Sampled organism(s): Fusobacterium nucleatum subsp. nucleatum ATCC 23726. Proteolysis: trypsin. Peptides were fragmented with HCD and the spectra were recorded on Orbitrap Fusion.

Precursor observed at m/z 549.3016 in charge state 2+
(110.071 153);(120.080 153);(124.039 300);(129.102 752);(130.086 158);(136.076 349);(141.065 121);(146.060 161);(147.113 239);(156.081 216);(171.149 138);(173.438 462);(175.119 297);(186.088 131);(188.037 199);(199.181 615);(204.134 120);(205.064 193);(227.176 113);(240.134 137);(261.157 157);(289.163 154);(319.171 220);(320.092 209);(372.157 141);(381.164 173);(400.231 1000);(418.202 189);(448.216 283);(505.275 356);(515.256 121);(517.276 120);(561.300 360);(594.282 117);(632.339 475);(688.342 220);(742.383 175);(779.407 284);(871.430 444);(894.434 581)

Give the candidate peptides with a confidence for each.
LIENIDPQR
Estimated confidence: 98%
Other possibilities: n/a

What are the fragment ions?
175.119 → y1
199.181 → a2
227.176 → b2
400.231 → y3
515.256 → y4
742.383 → y6
871.430 → y7
Probably co-isolated: GM[Oxidation]DFAIESGR, 2+, precursor 549.75. Ions: b2 205.064, y3 319.171, b3 320.092, y4 448.216, y5 561.300, y6 632.339, y7 779.407, y8 894.434